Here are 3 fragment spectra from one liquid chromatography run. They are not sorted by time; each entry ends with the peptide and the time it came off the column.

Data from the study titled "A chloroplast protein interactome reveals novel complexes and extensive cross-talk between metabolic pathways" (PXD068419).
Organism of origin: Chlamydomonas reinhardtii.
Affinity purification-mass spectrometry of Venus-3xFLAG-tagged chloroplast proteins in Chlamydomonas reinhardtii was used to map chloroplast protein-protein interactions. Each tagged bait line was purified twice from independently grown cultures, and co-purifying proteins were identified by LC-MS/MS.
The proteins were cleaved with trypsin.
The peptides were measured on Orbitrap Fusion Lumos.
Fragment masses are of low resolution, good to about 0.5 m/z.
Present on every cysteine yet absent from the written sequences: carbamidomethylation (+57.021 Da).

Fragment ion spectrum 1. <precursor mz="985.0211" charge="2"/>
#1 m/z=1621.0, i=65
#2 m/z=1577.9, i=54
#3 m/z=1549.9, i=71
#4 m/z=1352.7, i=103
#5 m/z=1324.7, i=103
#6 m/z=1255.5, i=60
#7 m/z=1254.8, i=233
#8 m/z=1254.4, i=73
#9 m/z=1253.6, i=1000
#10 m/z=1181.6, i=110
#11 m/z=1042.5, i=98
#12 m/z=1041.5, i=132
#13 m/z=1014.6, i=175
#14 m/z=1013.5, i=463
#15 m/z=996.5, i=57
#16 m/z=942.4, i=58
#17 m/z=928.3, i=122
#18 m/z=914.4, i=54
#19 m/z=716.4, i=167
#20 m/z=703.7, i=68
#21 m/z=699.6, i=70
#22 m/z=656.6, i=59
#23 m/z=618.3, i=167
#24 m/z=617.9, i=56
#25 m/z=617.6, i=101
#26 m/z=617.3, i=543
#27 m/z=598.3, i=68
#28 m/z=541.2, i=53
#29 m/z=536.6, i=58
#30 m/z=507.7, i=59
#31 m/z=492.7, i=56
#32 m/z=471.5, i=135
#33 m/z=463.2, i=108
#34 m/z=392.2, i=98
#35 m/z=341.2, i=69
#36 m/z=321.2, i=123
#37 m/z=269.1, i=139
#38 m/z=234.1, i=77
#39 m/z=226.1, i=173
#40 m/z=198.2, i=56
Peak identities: 234.1 is y2, 321.2 is y3, 392.2 is y4, 463.2 is y5, 617.3 is y7, 716.4 is y8, 928.3 is y10, 341.2 is b3, 598.3 is b5, 942.4 is b9, 1041.5 is b10, 1253.6 is b12, 1352.7 is b13, 1577.9 is b16, 914.4 is a9, 1013.5 is a10, 1324.7 is a13, 1549.9 is a16, 1621.0 is a17, 1042.5 is b10 isotope, 1254.4 is b12 isotope
Candidate sequences:
* AIREKEASGVPDVPGAASSK, 0.99
Retention time: 24.0 min

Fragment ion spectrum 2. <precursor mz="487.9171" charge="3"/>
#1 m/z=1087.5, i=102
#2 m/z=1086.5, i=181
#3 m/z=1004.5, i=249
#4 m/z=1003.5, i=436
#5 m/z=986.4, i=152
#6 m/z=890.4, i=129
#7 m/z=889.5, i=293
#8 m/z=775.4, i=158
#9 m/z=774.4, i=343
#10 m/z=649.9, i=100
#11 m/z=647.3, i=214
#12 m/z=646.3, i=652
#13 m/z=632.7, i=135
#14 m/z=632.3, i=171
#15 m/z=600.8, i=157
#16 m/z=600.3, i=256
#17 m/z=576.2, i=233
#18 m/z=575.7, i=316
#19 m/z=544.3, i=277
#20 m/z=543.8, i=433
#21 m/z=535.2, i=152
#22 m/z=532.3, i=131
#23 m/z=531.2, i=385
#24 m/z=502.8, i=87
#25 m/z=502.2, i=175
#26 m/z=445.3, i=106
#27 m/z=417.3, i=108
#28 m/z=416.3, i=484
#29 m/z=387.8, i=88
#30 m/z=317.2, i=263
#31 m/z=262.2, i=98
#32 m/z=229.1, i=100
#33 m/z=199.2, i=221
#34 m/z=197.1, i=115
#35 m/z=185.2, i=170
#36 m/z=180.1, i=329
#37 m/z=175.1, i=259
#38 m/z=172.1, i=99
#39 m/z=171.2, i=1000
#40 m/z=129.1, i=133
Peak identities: 175.1 is y1, 317.2 is y3, 416.3 is y4, 531.2 is y5, 646.3 is y6, 774.4 is y7, 387.8 is y7²⁺, 889.5 is y8, 445.3 is y8²⁺, 1003.5 is y9, 502.2 is y9²⁺, 575.7 is y10²⁺, 632.3 is y11²⁺, 199.2 is b2, 229.1 is y2-NH3, 171.2 is a2, 600.3 is b11-NH3²⁺ or b11-H2O²⁺, 417.3 is y4 isotope, 532.3 is y5 isotope, 647.3 is y6 isotope, 775.4 is y7 isotope, 890.4 is y8 isotope, 1004.5 is y9 isotope
Candidate sequences:
* VVIM(ox)NDKDDVAAR, 0.99
Retention time: 23.6 min

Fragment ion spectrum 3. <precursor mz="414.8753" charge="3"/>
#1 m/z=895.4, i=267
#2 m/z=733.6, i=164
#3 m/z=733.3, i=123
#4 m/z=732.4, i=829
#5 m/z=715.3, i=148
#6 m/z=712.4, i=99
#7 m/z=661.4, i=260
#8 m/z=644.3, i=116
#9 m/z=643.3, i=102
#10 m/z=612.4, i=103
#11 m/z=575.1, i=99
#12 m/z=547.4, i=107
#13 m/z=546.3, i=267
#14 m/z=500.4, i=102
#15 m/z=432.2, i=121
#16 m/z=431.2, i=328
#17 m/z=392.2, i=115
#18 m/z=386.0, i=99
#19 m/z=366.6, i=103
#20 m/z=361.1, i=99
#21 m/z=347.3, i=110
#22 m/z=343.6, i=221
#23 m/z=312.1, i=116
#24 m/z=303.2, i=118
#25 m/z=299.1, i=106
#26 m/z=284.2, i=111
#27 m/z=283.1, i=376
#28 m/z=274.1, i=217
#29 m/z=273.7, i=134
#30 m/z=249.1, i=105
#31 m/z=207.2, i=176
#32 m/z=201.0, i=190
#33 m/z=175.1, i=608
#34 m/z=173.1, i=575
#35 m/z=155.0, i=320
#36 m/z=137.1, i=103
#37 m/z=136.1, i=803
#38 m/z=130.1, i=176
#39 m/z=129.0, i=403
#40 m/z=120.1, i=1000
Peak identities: 175.1 is y1, 303.2 is y2, 431.2 is y3, 546.3 is y4, 273.7 is y4²⁺, 661.4 is y5, 732.4 is y6, 366.6 is y6²⁺, 895.4 is y7, 201.0 is b2, 715.3 is y6-NH3, 173.1 is a2, 120.1 is immonium F, 136.1 is immonium Y, 432.2 is y3 isotope, 547.4 is y4 isotope, 733.3 is y6 isotope
Candidate sequences:
* AEFYADDKKR, 0.99
Retention time: 22.3 min